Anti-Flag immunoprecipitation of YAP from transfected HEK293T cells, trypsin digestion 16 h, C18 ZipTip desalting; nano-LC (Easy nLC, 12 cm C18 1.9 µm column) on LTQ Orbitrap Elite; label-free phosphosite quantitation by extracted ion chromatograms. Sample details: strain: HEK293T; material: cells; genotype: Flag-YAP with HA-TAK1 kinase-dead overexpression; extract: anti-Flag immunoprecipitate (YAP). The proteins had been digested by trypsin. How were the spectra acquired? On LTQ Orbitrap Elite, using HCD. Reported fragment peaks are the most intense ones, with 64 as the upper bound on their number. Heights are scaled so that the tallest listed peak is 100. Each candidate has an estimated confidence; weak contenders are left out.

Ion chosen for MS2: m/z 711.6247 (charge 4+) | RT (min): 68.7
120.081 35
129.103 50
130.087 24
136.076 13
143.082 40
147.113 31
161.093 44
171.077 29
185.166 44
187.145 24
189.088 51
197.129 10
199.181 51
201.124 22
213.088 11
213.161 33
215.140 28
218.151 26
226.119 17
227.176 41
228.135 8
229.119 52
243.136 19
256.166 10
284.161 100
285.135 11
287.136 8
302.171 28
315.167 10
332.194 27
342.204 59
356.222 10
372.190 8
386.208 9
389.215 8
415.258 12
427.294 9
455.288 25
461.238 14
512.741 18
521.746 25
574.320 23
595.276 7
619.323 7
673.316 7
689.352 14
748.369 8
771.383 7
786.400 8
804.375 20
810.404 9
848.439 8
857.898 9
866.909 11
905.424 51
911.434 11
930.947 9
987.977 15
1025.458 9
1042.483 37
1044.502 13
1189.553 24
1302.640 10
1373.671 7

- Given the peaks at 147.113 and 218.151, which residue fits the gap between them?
  For a gap of 71.038, the match is alanine (A), with residue mass 71.037.

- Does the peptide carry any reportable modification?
  None.

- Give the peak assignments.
  120.081: imm F
129.103: y1-18
130.087: y1-17
147.113: y1
161.093: a2
171.077: b2-18
185.166: int. LV-28
187.145: int. TI-28
189.088: b2
197.129: int. TI-18
199.181: int. IL-28
201.124: y2-17
213.161: int. LV
215.140: int. TI
218.151: y2
227.176: int. IL
228.135: int. IN
229.119: int. VE
243.136: int. EL
284.161: b3-18
285.135: int. FH
302.171: b3
315.167: y3-17
332.194: y3
342.204: int. LVE
356.222: int. ELI
372.190: int. NKE
415.258: b4
427.294: int. TILV
455.288: int. ILVE
461.238: y4
512.741: y9-18^2+
521.746: y9^2+
574.320: y5
595.276: y10^2+
689.352: y6
804.375: y7
810.404: y21^3+
857.898: y15-18^2+
866.909: y15^2+
905.424: y8
930.947: y16^2+
987.977: y17^2+
1025.458: y9-17
1042.483: y9
1189.553: y10
1302.640: y11
1373.671: y12

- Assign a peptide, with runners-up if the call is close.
  STILVELINKEETALFHTDDIENAK - near certain, 99%

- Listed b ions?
  b2, b3 and b4.

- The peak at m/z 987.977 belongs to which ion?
  That peak, m/z 987.977, is y17^2+: the last 17 residues (NKEETALFHTDDIENAK), charge 2+.

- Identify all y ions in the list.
  y1, y2, y3, y4, y5, y6, y7, y8, y9, y10, y11, y12, y15, y16, y17 and y21.

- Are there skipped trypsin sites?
  1 missed, following K10.